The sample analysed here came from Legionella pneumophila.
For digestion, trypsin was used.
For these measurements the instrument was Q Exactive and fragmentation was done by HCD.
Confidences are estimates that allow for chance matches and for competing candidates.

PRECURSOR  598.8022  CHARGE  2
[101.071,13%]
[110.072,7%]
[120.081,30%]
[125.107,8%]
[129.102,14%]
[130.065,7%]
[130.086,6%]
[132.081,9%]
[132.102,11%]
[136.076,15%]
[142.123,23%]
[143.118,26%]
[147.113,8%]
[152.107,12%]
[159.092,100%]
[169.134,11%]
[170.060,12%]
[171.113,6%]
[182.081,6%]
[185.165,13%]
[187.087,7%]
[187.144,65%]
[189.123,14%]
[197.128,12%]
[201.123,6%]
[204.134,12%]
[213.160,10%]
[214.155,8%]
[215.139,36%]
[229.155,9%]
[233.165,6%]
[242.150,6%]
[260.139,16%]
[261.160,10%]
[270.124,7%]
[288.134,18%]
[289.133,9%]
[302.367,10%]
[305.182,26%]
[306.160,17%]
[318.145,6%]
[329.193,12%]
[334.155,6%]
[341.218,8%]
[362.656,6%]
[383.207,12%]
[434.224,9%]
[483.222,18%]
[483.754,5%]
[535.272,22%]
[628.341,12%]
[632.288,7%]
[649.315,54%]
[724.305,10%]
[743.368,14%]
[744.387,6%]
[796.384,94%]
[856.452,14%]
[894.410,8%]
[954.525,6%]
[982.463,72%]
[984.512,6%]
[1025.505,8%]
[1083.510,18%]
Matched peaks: imm F 120.081; y1-H2O 129.102; y1-NH3 130.086; y1 147.113; imm W 159.092; a2 187.144; b2-H2O 197.128; y2 204.134; b2 215.139; TW-CO internal 260.139; TW-H2O internal 270.124; TW internal 288.134; y3 305.182; WF-CO internal 306.160; WF internal 334.155; b3-H2O 383.207; y4 434.224; y8-NH3²⁺ 483.222; y5 535.272; y6-NH3 632.288; y6 649.315; y7 796.384; y8 982.463; y9 1083.510
ID: LTWFNTETGK (prob. 99%)
Molecular formula: C55H81N13O17
Monoisotopic mass: 1195.5873 Da
From protein: Protein BatD (JBJ86_04035, A0AAN5PF87)
Residues: 353-362
Precursor neutral mass: 1195.590 Da
Order taken from the database: none